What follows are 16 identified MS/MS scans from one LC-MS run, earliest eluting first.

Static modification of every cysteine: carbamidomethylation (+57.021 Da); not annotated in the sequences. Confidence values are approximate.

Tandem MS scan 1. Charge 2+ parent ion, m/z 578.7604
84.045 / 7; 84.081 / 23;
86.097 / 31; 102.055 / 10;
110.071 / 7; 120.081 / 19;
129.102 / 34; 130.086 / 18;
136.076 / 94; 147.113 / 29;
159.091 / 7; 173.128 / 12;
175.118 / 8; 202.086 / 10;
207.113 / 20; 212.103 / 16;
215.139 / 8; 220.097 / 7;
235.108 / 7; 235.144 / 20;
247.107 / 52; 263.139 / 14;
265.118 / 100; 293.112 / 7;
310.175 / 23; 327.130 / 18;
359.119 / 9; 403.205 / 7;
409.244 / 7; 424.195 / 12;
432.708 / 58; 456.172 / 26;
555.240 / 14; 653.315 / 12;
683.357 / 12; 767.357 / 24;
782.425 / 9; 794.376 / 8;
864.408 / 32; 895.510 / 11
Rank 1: EYPNDEVYK - secure
Assigned peaks: [(84.05, "imm E-H2O"), (84.08, "imm K-NH3"), (102.06, "a1"), (129.10, "y1-H2O"), (130.09, "y1-NH3"), (136.08, "imm Y"), (147.11, "y1"), (212.10, "int. PN"), (235.14, "int. VY-CO"), (263.14, "int. VY"), (265.12, "a2"), (293.11, "b2"), (310.18, "y2"), (327.13, "int. PND"), (359.12, "int. NDE"), (409.24, "y3"), (424.20, "y7-NH3++"), (432.71, "y7++"), (456.17, "int. PNDE"), (555.24, "int. PNDEV"), (653.32, "y5"), (767.36, "y6"), (864.41, "y7")]

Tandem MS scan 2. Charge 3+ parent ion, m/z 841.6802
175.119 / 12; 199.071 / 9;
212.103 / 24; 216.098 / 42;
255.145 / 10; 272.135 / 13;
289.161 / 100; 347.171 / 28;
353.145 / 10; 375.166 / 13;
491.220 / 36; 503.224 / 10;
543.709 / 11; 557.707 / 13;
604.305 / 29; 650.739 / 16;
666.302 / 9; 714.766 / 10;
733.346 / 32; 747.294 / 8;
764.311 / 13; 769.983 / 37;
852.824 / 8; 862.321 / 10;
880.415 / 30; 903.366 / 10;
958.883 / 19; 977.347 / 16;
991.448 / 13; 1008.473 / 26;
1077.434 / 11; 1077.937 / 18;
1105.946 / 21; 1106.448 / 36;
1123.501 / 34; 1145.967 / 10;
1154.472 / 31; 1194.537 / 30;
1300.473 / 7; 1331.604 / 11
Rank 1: TNPGGYQEDDDHADQFEISDNR - secure
Assigned peaks: [(175.12, "y1"), (199.07, "b2-NH3"), (212.10, "int. NP"), (216.10, "b2"), (272.14, "y2-NH3"), (289.16, "y2"), (353.15, "b4-NH3"), (375.17, "int. PGGY"), (491.22, "y4"), (503.22, "int. PGGYQ"), (604.31, "y5"), (666.30, "y11++"), (733.35, "y6"), (769.98, "y20+++"), (880.42, "y7"), (903.37, "y15++"), (958.88, "y16-NH3++"), (991.45, "y8-NH3"), (1008.47, "y8"), (1077.43, "y18++"), (1077.94, "y18++ 13C"), (1105.95, "y19++"), (1106.45, "y19++ 13C"), (1123.50, "y9"), (1145.97, "y20-NH3++"), (1154.47, "y20++"), (1194.54, "y10"), (1331.60, "y11")]

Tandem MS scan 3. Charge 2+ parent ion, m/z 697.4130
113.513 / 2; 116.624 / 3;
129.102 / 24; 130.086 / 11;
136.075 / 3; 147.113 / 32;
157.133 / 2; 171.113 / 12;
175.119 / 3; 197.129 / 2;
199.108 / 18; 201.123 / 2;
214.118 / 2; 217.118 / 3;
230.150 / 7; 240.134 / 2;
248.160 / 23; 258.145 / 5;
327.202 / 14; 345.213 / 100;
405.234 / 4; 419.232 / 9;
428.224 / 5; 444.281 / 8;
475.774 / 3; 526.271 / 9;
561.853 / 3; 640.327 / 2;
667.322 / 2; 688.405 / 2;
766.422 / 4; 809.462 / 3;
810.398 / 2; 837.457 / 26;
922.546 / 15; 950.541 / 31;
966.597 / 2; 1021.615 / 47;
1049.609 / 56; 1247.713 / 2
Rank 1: GVDRPAIGAIVPTK - secure
Assigned peaks: [(129.10, "a2"), (130.09, "y1-NH3"), (147.11, "y1"), (171.11, "int. IG"), (197.13, "int. VP"), (199.11, "int. PT"), (230.15, "y2-H2O"), (248.16, "y2"), (327.20, "y3-H2O"), (345.21, "y3"), (419.23, "b9++"), (428.22, "b4"), (444.28, "y4"), (475.77, "b10++"), (561.85, "y11++"), (688.41, "prec-H2O++"), (766.42, "b8"), (809.46, "a9"), (837.46, "b9"), (922.55, "a10"), (950.54, "b10"), (966.60, "y10"), (1021.62, "a11"), (1049.61, "b11"), (1247.71, "b13")]

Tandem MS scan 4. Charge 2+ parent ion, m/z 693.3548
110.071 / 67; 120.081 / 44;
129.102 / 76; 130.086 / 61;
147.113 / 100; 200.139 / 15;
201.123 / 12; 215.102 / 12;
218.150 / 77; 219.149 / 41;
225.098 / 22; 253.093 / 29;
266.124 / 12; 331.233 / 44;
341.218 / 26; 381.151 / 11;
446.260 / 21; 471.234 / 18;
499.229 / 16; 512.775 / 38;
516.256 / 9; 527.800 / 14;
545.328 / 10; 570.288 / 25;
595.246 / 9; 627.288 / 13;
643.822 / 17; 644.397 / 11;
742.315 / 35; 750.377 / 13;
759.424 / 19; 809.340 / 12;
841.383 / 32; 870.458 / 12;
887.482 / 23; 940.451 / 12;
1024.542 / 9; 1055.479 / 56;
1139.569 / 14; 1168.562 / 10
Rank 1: VFDHQDVVDLAK - secure
Assigned peaks: [(110.07, "imm H"), (120.08, "imm F"), (129.10, "y1-H2O"), (130.09, "y1-NH3"), (147.11, "y1"), (200.14, "y2-H2O"), (201.12, "y2-NH3"), (215.10, "int. DV"), (218.15, "y2"), (219.15, "a2"), (225.10, "int. DH-CO"), (253.09, "int. DH"), (266.12, "int. HQ"), (331.23, "y3"), (381.15, "int. DHQ"), (446.26, "y4"), (471.23, "a4"), (499.23, "b4"), (512.78, "y9++"), (545.33, "y5"), (570.29, "y10++"), (627.29, "b5"), (643.82, "y11++"), (644.40, "y6"), (742.32, "b6"), (759.42, "y7"), (841.38, "b7"), (870.46, "y8-NH3"), (887.48, "y8"), (940.45, "b8"), (1024.54, "y9"), (1055.48, "b9"), (1139.57, "y10"), (1168.56, "b10")]

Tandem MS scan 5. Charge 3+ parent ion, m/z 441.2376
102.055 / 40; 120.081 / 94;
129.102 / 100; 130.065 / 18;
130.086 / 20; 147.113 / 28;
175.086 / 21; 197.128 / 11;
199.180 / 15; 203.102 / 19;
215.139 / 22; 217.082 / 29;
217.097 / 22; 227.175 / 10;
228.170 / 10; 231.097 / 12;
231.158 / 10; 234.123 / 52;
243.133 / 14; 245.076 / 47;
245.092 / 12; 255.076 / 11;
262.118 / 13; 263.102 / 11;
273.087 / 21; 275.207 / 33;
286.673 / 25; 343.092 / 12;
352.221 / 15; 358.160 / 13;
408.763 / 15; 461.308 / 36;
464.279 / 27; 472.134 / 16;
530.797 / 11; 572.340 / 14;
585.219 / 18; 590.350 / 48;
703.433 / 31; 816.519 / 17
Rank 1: NFDELLESVKK - secure
Assigned peaks: [(102.06, "imm E"), (120.08, "imm F"), (129.10, "y1-H2O"), (130.09, "y1-NH3"), (147.11, "y1"), (199.18, "int. LL-CO"), (215.14, "int. EL-CO"), (217.08, "int. ES"), (227.18, "int. LL"), (228.17, "int. VK"), (231.16, "y4++"), (234.12, "a2"), (243.13, "int. EL"), (245.08, "int. DE"), (245.09, "b2-NH3"), (262.12, "b2"), (263.10, "int. FD"), (275.21, "y2"), (286.67, "y5-H2O++"), (352.22, "y6++"), (358.16, "int. DEL"), (408.76, "y7++"), (461.31, "y4"), (464.28, "y8-H2O++"), (530.80, "y9++"), (572.34, "y5-H2O"), (590.35, "y5"), (703.43, "y6"), (816.52, "y7")]

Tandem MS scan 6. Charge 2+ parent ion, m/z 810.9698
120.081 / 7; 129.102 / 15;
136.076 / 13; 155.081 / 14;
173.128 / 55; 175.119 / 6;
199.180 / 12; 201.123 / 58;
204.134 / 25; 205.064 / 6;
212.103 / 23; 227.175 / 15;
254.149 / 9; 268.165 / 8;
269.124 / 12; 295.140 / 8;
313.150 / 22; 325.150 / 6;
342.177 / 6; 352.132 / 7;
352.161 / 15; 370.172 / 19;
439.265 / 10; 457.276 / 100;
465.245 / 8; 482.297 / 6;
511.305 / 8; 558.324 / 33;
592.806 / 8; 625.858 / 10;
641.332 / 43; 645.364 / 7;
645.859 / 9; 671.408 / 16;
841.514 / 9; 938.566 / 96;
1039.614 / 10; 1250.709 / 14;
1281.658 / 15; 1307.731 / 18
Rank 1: TVIGPNTPGIITPGVGK - secure
Assigned peaks: [(129.10, "y1-H2O"), (155.08, "int. GP"), (173.13, "a2"), (199.18, "int. II-CO"), (201.12, "b2"), (204.13, "y2"), (212.10, "int. PN"), (227.18, "int. II"), (254.15, "int. PGV"), (268.17, "int. IGP"), (269.12, "int. GPN"), (295.14, "int. PNT-H2O"), (313.15, "int. PNT"), (370.17, "int. GPNT"), (457.28, "y5"), (482.30, "int. PGIIT"), (511.31, "y11-H2O++"), (558.32, "y6"), (625.86, "y13++"), (645.36, "y14-H2O++"), (645.86, "y14-NH3++"), (671.41, "y7"), (841.51, "y9"), (938.57, "y10"), (1039.61, "y11"), (1250.71, "y13"), (1307.73, "y14")]

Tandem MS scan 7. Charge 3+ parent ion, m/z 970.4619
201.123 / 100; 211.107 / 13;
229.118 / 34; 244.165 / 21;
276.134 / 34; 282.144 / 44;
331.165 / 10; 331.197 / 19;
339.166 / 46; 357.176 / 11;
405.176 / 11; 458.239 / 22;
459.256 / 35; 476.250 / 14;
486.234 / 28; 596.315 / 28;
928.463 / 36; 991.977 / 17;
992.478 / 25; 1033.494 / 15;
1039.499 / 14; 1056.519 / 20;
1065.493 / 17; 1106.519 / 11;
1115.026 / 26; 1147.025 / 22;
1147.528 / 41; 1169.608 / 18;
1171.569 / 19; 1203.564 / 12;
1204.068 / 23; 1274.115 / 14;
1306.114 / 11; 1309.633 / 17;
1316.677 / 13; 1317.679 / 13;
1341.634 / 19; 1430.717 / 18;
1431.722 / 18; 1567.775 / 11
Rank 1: EVAGFLYM[Oxidation]TEANHNFLQGFQHGASPK - secure
Assigned peaks: [(201.12, "a2"), (211.11, "b2-H2O"), (229.12, "b2"), (244.17, "y2"), (276.13, "int. FQ"), (282.14, "b3-H2O"), (331.20, "y3"), (339.17, "b4-H2O"), (357.18, "b4"), (459.26, "y5"), (486.23, "b5-H2O"), (596.32, "y6"), (928.46, "y9"), (991.98, "y18++"), (992.48, "y18++ 13C"), (1033.49, "y19-CH4SO++"), (1039.50, "y10-NH3"), (1056.52, "y10"), (1065.49, "y19++"), (1115.03, "y20-CH4SO++"), (1147.03, "y20++"), (1147.53, "y20++ 13C"), (1169.61, "y11"), (1171.57, "y21-CH4SO++"), (1203.56, "y21++"), (1204.07, "y21++ 13C"), (1316.68, "y12"), (1317.68, "y12 13C"), (1430.72, "y13"), (1431.72, "y13 13C"), (1567.78, "y14")]

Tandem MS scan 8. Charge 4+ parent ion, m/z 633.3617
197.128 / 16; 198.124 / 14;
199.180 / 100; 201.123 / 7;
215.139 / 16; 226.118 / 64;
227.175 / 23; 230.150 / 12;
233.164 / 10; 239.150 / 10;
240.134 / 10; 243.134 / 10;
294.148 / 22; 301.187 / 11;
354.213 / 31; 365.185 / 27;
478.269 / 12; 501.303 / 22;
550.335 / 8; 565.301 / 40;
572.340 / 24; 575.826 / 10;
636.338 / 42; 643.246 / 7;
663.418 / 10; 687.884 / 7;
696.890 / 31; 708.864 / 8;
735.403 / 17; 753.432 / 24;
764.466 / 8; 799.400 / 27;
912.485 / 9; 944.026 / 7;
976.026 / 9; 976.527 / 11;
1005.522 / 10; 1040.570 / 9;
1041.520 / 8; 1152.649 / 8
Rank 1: LIPQKPVLTKEEIELYASLAM[Oxidation]K - probable
Assigned peaks: [(197.13, "int. PV"), (198.12, "int. PQ-CO"), (199.18, "a2"), (201.12, "int. SL"), (215.14, "int. LT"), (226.12, "int. PQ"), (227.18, "b2"), (230.15, "y2-CH4SO"), (243.13, "int. EI"), (294.15, "y2"), (301.19, "y3-CH4SO"), (354.21, "int. PQK"), (365.19, "y3"), (478.27, "y4"), (501.30, "y5-CH4SO"), (550.34, "int. PQKPV"), (565.30, "y5"), (572.34, "y6-CH4SO"), (636.34, "y6"), (663.42, "int. PQKPVL"), (735.40, "y7-CH4SO"), (799.40, "y7"), (912.49, "y8"), (944.03, "y17-CH4SO++"), (976.03, "y17++"), (976.53, "y17++ 13C"), (1041.52, "y9")]

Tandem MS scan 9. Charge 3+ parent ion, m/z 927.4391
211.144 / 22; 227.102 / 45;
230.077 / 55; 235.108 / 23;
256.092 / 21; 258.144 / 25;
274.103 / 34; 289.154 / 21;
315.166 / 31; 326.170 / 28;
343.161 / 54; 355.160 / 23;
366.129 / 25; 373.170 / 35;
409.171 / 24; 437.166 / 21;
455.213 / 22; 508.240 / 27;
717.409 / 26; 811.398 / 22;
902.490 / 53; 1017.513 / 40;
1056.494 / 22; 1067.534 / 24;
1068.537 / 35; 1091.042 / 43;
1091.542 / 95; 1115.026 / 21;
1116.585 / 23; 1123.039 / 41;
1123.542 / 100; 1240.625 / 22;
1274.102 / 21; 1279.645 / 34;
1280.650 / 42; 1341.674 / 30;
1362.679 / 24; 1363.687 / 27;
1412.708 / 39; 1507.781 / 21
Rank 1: VASDYPEVELNHM[Oxidation]YVDNAAMQLVR - probable
Assigned peaks: [(256.09, "int. ASD-H2O"), (258.14, "b3"), (274.10, "int. ASD"), (326.17, "int. PEV"), (355.16, "b4-H2O"), (366.13, "int. SDY"), (373.17, "b4"), (437.17, "int. ASDY"), (455.21, "int. PEVE"), (717.41, "y6"), (902.49, "y8"), (1017.51, "y9"), (1091.04, "y19-CH4SO++"), (1091.54, "y19-CH4SO++ 13C"), (1116.59, "y10"), (1123.04, "y19++"), (1123.54, "y19++ 13C"), (1279.65, "y11"), (1280.65, "y11 13C"), (1362.68, "y12-CH4SO"), (1363.69, "y12-CH4SO 13C")]

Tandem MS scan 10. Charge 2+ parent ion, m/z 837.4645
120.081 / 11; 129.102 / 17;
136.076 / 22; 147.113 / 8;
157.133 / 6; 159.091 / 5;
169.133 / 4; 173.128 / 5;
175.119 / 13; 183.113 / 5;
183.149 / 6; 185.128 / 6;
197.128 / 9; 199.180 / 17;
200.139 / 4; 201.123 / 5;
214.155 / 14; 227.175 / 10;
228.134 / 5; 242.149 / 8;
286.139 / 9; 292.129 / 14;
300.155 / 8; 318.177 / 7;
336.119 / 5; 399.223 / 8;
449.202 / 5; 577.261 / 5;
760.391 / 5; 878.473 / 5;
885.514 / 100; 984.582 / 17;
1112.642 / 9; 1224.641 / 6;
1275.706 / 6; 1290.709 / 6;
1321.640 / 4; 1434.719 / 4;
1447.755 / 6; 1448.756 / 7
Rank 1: LLGDYQVPATSIGALR - probable
Assigned peaks: [(136.08, "imm Y"), (157.13, "int. AL-CO"), (169.13, "int. VP-CO"), (173.13, "int. SI-CO"), (175.12, "y1"), (183.11, "int. SI-H2O"), (185.13, "int. AL"), (197.13, "int. VP"), (199.18, "a2"), (200.14, "int. QV-CO"), (201.12, "int. SI"), (227.18, "b2"), (228.13, "int. QV"), (242.15, "int. IGA"), (286.14, "int. LGD"), (292.13, "int. YQ"), (336.12, "int. GDY"), (399.22, "b4"), (449.20, "int. LGDY"), (885.51, "y9"), (984.58, "y10"), (1112.64, "y11"), (1275.71, "y12"), (1447.76, "y14"), (1448.76, "y14 13C")]

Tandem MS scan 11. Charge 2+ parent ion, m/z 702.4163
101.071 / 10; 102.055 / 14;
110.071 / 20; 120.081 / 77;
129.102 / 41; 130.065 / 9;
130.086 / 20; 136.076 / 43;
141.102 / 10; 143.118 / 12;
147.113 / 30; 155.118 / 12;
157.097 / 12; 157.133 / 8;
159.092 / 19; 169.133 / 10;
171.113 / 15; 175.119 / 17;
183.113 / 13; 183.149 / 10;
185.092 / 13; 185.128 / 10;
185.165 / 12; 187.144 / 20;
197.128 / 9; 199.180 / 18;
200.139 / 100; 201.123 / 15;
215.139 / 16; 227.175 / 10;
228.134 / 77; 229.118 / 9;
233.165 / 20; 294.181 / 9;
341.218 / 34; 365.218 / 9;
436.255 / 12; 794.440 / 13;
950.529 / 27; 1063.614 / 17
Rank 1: NILLGVTGSIAAFK - secure
Assigned peaks: [(120.08, "imm F"), (129.10, "y1-H2O"), (130.09, "y1-NH3"), (143.12, "int. LG-CO"), (147.11, "y1"), (157.10, "int. GV"), (157.13, "int. IA-CO"), (171.11, "int. LG"), (183.11, "int. VT-H2O"), (185.13, "int. IA"), (199.18, "int. IL-CO"), (200.14, "a2"), (201.12, "int. VT"), (227.18, "int. IL"), (228.13, "b2"), (294.18, "y2"), (341.22, "b3"), (365.22, "y3"), (436.26, "y4"), (794.44, "y8"), (950.53, "y10"), (1063.61, "y11")]

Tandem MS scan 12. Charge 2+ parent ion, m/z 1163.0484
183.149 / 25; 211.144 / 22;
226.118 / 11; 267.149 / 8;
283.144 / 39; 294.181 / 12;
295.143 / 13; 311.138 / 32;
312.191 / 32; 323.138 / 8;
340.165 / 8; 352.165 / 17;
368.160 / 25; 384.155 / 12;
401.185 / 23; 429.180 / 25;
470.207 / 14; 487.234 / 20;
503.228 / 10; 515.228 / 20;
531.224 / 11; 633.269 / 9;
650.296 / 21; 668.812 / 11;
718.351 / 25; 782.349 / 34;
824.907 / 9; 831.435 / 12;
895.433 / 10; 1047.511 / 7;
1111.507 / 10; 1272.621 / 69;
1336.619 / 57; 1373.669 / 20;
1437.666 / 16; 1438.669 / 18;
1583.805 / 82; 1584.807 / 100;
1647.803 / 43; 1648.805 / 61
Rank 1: YFFGYPITPQSELPEYM[Oxidation]AR - probable
Assigned peaks: [(283.14, "a2"), (294.18, "int. PIT-H2O"), (311.14, "b2"), (312.19, "int. PIT"), (352.17, "int. FFG"), (368.16, "int. FGY"), (487.23, "a4"), (515.23, "b4"), (668.81, "y11++"), (718.35, "y6-CH4SO"), (782.35, "y6"), (831.44, "y7-CH4SO"), (895.43, "y7"), (1047.51, "y9-CH4SO"), (1111.51, "y9"), (1272.62, "y11-CH4SO"), (1336.62, "y11"), (1373.67, "y12-CH4SO"), (1437.67, "y12"), (1438.67, "y12 13C"), (1583.81, "y14-CH4SO"), (1584.81, "y14-CH4SO 13C"), (1647.80, "y14"), (1648.81, "y14 13C")]

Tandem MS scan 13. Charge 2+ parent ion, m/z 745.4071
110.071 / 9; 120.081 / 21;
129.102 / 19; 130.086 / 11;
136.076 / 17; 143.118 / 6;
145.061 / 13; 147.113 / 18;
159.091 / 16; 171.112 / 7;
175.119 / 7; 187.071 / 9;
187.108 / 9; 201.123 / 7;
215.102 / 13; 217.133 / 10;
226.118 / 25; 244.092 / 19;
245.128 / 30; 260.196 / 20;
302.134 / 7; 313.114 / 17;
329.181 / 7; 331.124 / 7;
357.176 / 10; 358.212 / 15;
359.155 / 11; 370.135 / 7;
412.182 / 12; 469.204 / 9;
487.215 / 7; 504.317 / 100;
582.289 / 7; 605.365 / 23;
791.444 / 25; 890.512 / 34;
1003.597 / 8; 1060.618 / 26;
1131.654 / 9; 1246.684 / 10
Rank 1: GSVDAGIVWTPFIK - secure
Assigned peaks: [(120.08, "imm F"), (129.10, "y1-H2O"), (130.09, "y1-NH3"), (143.12, "int. GI-CO"), (145.06, "b2"), (147.11, "y1"), (159.09, "imm W"), (171.11, "int. GI"), (187.07, "int. DA"), (187.11, "int. SV"), (215.10, "int. VD"), (217.13, "int. PF-CO"), (226.12, "b3-H2O"), (244.09, "int. DAG"), (245.13, "int. PF"), (260.20, "y2"), (302.13, "int. SVD"), (357.18, "int. DAGI"), (358.21, "int. PFI"), (359.16, "b4"), (412.18, "b5-H2O"), (469.20, "b6-H2O"), (487.22, "b6"), (504.32, "y4"), (582.29, "b7-H2O"), (605.37, "y5"), (791.44, "y6"), (890.51, "y7"), (1003.60, "y8"), (1060.62, "y9"), (1131.65, "y10"), (1246.68, "y11")]

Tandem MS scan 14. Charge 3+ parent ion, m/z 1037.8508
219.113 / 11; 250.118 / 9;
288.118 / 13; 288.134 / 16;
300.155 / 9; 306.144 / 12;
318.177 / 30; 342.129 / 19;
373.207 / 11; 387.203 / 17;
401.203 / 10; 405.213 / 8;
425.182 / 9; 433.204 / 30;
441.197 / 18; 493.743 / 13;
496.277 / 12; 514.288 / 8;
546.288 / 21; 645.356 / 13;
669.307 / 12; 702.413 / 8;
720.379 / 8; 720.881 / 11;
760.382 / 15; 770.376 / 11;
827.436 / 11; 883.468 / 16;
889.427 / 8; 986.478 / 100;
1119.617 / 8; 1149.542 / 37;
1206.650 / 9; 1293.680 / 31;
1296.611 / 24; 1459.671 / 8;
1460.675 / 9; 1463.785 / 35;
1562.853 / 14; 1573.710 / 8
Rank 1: AFSVIHDLKEIADVNYFYPEDVIDGGGK - secure
Assigned peaks: [(219.11, "b2"), (288.13, "b3-H2O"), (300.16, "int. IAD"), (306.14, "b3"), (318.18, "y4"), (342.13, "int. PED"), (387.20, "b4-H2O"), (405.21, "b4"), (425.18, "int. NYF"), (433.20, "y5"), (441.20, "int. PEDV"), (493.74, "y10++"), (546.29, "y6"), (645.36, "y7"), (669.31, "int. PEDVID"), (720.38, "b13++"), (720.88, "b13++ 13C"), (760.38, "y8"), (770.38, "b7"), (883.47, "b8"), (889.43, "y9"), (986.48, "y10"), (1149.54, "y11"), (1296.61, "y12"), (1459.67, "y13"), (1460.68, "y13 13C"), (1573.71, "y14")]
Looks chimeric with: TEGLLVGISSGAAAFAATQIAK (2+), giving b3 288.12, b4 401.20, b5 514.29, y7 702.41, y12 1119.62, y13 1206.65, y14 1293.68, y16 1463.79, y17 1562.85

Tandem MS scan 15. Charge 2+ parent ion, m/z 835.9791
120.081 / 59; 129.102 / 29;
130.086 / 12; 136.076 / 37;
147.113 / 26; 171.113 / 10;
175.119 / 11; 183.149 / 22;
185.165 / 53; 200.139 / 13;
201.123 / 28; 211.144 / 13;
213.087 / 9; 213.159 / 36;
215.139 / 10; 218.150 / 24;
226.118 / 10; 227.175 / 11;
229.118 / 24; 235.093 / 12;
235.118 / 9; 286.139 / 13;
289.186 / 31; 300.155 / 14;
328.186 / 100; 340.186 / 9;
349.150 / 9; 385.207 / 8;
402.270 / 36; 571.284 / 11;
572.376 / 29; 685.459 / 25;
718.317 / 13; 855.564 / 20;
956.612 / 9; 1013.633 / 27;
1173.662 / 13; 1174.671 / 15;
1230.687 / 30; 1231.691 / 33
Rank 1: VLDLGCGTGILGIIAAK - secure
Assigned peaks: [(129.10, "y1-H2O"), (130.09, "y1-NH3"), (147.11, "y1"), (171.11, "int. LG"), (185.17, "a2"), (200.14, "y2-H2O"), (201.12, "y2-NH3"), (213.16, "b2"), (218.15, "y2"), (227.18, "int. IL"), (229.12, "int. LD"), (286.14, "int. DLG"), (289.19, "y3"), (328.19, "b3"), (402.27, "y4"), (572.38, "y6"), (685.46, "y7"), (855.56, "y9"), (956.61, "y10"), (1013.63, "y11"), (1173.66, "y12"), (1174.67, "y12 13C"), (1230.69, "y13"), (1231.69, "y13 13C")]

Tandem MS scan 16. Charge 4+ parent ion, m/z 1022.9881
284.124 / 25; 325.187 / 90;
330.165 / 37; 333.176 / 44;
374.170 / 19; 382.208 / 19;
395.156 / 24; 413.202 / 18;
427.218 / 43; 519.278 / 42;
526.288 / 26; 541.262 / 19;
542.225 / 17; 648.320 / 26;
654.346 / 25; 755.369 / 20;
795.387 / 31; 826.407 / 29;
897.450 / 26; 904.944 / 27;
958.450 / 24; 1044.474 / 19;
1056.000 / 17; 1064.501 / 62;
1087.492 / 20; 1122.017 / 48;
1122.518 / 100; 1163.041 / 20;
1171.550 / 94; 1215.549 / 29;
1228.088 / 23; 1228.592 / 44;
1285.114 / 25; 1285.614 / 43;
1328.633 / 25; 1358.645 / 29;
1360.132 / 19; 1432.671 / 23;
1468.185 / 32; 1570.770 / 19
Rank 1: TDLPVQGPEFAAM[Oxidation]FNIVDGFDTHNKIQEYFESVDAK - secure
Assigned peaks: [(284.12, "int. GPE"), (325.19, "int. PVQ"), (330.17, "b3"), (333.18, "y3"), (374.17, "int. PEF"), (382.21, "int. PVQG"), (427.22, "b4"), (519.28, "y5"), (526.29, "b5"), (648.32, "y6"), (654.35, "b6"), (795.39, "y7"), (904.94, "y15++"), (958.45, "y8"), (1064.50, "y18++"), (1087.49, "y9"), (1122.02, "y19++"), (1122.52, "y19++ 13C"), (1163.04, "y20-NH3++"), (1171.55, "y20++"), (1215.55, "y10"), (1228.09, "y21++"), (1228.59, "y21++ 13C"), (1285.11, "y22++"), (1285.61, "y22++ 13C"), (1328.63, "y11"), (1358.65, "y23++"), (1570.77, "y13")]

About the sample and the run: Digestion was done with trypsin. Fragmentation: HCD; instrument: Q Exactive.